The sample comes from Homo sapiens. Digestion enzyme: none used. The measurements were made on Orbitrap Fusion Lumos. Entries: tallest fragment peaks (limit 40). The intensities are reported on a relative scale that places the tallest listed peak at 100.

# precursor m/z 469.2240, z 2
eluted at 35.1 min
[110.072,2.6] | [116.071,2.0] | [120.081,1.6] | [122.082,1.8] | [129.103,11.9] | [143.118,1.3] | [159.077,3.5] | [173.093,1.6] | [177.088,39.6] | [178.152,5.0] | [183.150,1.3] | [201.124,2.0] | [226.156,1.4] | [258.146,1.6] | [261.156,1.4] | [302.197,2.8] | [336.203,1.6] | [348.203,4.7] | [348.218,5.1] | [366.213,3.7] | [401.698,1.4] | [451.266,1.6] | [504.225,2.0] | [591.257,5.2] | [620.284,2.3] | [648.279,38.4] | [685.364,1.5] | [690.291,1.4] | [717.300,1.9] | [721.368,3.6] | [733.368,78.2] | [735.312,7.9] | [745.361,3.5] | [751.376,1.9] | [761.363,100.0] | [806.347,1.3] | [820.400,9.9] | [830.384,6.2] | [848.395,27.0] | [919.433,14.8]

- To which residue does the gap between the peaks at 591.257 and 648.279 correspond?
  Gap of 57.022 observed, consistent with residue mass 57.021 for glycine (G).

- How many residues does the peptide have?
  9 amino acid residues.

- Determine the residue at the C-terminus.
  Residue: alanine (A).

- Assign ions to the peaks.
  y2+ +SA 177.088; y7+ 721.368; b4+ 504.225; b5+ +S 591.257; b6+ +G 648.279; b7+ +L 761.363; b8+ +S 848.395; y2-H2O+ 159.077; b8-H2O+ 830.384; a6+ 620.284; a7+ 733.368; a8+ 820.400; internal-LS 201.124; internal-SGL 258.146

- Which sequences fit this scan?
    SERMSGLSA (99%)

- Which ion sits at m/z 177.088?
  The peak at m/z 177.088 belongs to y2+, i.e. the last 2 residues (SA), charge 1+.

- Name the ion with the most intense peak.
  The ion at m/z 761.363 is b7+, corresponding to the first 7 residues (SERMSGL), charge 1+.

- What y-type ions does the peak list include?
  y2 and y7.